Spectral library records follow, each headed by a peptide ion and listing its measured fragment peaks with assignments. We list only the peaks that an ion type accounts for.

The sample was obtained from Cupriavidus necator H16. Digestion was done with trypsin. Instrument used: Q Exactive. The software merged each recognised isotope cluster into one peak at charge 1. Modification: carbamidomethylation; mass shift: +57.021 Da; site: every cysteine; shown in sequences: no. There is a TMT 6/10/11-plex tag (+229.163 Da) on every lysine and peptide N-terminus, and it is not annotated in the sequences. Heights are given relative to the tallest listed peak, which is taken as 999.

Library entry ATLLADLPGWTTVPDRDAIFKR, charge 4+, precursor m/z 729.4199
[1988.097,999] (y15)
[814.489,600] (b6)
[230.171,253] (tag ion)
[863.570,215] (y5)
[515.342,215] (b3)
[120.082,206] (imm(F))
[1891.043,206] (y14)
[175.120,206] (y1)
[628.426,175] (b4)
[1647.944,155] (y12)
[1134.699,150] (y7)
[159.093,147] (imm(W))
[927.575,103] (b7)
[1329.747,83] (y9-17)
[1970.079,77] (y15-18)
[301.209,73] (b1)
[1346.775,70] (y9)
[699.462,70] (b5)
[402.257,66] (b2)
[2101.181,55] (y16)
[1874.013,55] (y14-17)
[155.082,47] (int. PG)
How sure: 0.99

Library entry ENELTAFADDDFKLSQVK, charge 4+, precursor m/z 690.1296
[120.082,999] (imm(F))
[602.301,621] (b3)
[798.424,578] (b5-18)
[376.278,538] (y1)
[230.172,506] (tag ion)
[887.471,389] (b6)
[816.434,358] (b5)
[1723.969,344] (y11)
[1652.931,321] (y10)
[1307.850,302] (y7)
[715.384,232] (b4)
[475.347,228] (y2)
[869.460,216] (b6-18)
[1871.037,194] (y12)
[1537.904,187] (y9)
[1422.875,153] (y8)
[603.406,119] (y3)
[473.259,106] (b2)
[1942.072,105] (y13)
[191.119,101] (int. AF-28)
[102.056,96] (imm(E))
[574.306,96] (a3)
[1160.782,85] (y6)
[803.521,80] (y5)
[359.215,73] (b1)
[219.114,72] (int. AF)
How sure: 0.99

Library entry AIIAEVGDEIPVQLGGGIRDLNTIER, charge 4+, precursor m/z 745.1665
[1737.968,999] (y16)
[727.458,410] (b5)
[175.120,194] (y1)
[230.172,192] (tag ion)
[598.415,148] (b4)
[169.135,145] (int. PV-28)
[1127.617,126] (b9)
[1541.847,126] (y14)
[527.378,124] (b3)
[2233.263,115] (b20)
[414.293,96] (b2)
[200.141,94] (int. VQ-28)
[826.527,83] (b6)
[1851.054,82] (y17)
[197.130,81] (int. PV)
[325.189,80] (int. PVQ)
[102.056,79] (imm(E))
[285.158,75] (int. LGGG)
[2152.136,74] (y20)
[1413.787,71] (y13)
[228.136,71] (int. VQ)
[1640.911,68] (y15)
[301.210,62] (b1)
[272.126,61] (int. VGD)
[101.072,59] (imm(Q))
How sure: 0.99

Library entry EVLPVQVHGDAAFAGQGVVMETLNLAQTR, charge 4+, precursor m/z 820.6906
[1906.008,999] (b17)
[1445.799,995] (b12)
[1592.868,794] (b13)
[1374.762,510] (b11)
[1663.906,490] (b14)
[1176.605,322] (y10)
[120.082,322] (imm(F))
[1303.725,317] (b10)
[702.391,282] (y6)
[1720.925,281] (b15)
[916.525,268] (y8)
[1275.677,264] (y11)
[1045.567,249] (y9)
[571.367,236] (b3)
[175.120,198] (y1)
[2005.075,189] (b18)
[895.547,183] (b6)
[994.613,183] (b7)
[110.072,179] (imm(H))
[1848.985,174] (b16)
[475.264,172] (y4)
[1564.871,167] (a13)
[815.478,158] (y7)
[1131.674,156] (b8)
[230.171,151] (tag ion)
[101.072,123] (imm(Q))
[186.088,113] (int. GQ)
[404.227,109] (y3)
[276.168,105] (y2)
[588.349,97] (y5)
[458.283,95] (b2)
[228.135,73] (int. VQ)
How sure: 0.99

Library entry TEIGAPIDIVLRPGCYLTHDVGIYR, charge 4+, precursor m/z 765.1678
[701.405,999] (b5)
[630.367,658] (b4)
[110.072,642] (imm(H))
[607.358,596] (y5)
[859.444,529] (y7)
[2147.108,453] (y18)
[722.384,424] (y6)
[326.173,405] (int. PID)
[960.495,350] (y8)
[2032.082,335] (y17)
[136.076,317] (imm(Y))
[460.262,317] (b2)
[175.120,303] (y1)
[1026.568,253] (b8)
[1957.079,212] (a16)
[2357.246,207] (y20)
[508.290,195] (y4)
[1985.075,195] (b16)
[230.171,193] (tag ion)
[673.410,188] (a5)
[2260.193,172] (y19)
[573.346,162] (b3)
[1550.743,155] (y13)
[1822.013,148] (b15)
[2098.160,132] (b17)
[2199.204,132] (b18)
[253.094,124] (int. HD)
[2070.166,114] (a17)
[321.157,112] (y2-17)
[2451.294,107] (b20)
[960.003,100] (y16^2)
[1819.928,100] (y15)
[331.219,89] (b1)
[2171.209,87] (a18)
[2181.199,86] (b18-18)
How sure: 0.99